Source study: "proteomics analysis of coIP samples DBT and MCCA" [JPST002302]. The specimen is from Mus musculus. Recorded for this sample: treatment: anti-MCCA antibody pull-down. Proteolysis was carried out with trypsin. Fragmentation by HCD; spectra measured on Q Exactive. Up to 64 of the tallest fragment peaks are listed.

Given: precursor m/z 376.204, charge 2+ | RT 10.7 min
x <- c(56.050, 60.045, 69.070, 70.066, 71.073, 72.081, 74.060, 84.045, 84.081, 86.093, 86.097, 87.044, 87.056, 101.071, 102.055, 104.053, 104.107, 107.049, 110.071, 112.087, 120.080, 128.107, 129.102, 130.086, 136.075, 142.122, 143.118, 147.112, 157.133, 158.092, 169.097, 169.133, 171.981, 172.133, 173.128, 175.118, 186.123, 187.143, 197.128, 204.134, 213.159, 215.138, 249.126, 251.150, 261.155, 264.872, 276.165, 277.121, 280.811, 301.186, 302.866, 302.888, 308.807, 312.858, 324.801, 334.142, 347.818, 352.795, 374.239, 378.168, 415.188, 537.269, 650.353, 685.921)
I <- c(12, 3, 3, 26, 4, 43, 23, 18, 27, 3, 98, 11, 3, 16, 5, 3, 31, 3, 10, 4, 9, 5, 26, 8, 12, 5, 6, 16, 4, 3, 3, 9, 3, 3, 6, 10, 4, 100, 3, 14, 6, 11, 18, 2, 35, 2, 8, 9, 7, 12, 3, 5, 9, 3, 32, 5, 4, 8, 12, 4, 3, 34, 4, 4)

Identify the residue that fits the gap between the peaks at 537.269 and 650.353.
Observed 113.084, residue mass 113.084, matched to leucine or isoleucine (L/I).

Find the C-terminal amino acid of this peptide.
K (lysine).

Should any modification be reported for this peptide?
Yes. What should be reported: dioxidation on M3.

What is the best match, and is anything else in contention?
TIM[Dioxidation]IGGK
How sure: probable

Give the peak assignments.
y1 = 147.112, y2 = 204.134, y3 = 261.155, y4 = 374.239, y5 = 537.269, y6 = 650.353, b2 = 215.138, b3 = 378.168, y1-H2O = 129.102, y1-NH3 = 130.086, y2-H2O = 186.123, b2-H2O = 197.128, a1 = 74.060, a2 = 187.143, internal IM[Dioxidation]-CO = 249.126, internal IM[Dioxidation] = 277.121, internal M[Dioxidation]IG = 334.142, K-NH3 immonium = 84.081, L/I immonium = 86.097, M immonium = 104.053

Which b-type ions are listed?
b2 and b3.